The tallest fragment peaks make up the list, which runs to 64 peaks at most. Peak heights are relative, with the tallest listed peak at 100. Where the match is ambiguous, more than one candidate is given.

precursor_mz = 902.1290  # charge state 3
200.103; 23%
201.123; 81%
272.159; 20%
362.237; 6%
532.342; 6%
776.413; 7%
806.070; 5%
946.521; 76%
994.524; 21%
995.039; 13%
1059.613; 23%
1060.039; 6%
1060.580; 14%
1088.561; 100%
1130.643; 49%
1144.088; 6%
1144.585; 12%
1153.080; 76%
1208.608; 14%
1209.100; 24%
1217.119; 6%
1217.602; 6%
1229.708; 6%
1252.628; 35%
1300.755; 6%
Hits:
1) SLAQEGMEDLDSKAVALGIEDAVSKK: 99%
Modified residues: none; Precursor mass error: +0.6 ppm; Intensity explained: 94%; Backbone bonds with an ion: 14 of 25; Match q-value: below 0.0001; Protein match: Peptidyl-prolyl cis-trans isomerase (fklB-II, Q88M60); Position in protein: 47-72; Observed mass: 2703.365 Da; Residues the ladder does not order: S1-L2, E8-K13, G18-I19, E20-D21, A22-V23, S24-K26
Peak assignments:
mz,ion
200.103,int. AQ
201.123,b2
272.159,b3
362.237,y3
532.342,y5
776.413,y7
946.521,y9
994.524,y19++
1059.613,y10
1060.039,y20++
1088.561,y21++
1130.643,y11
1144.088,y22-H2O++
1144.585,y22-NH3++
1153.080,y22++
1208.608,y23-NH3++
1209.100,y23-NH3++ isotope
1217.119,y23++
1229.708,y12
1252.628,y24++
1300.755,y13

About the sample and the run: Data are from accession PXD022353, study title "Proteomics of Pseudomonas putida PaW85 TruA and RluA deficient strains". The origin of the sample is Pseudomonas putida KT2440. The sample was digested using trypsin. Source instrument: LTQ Orbitrap XL.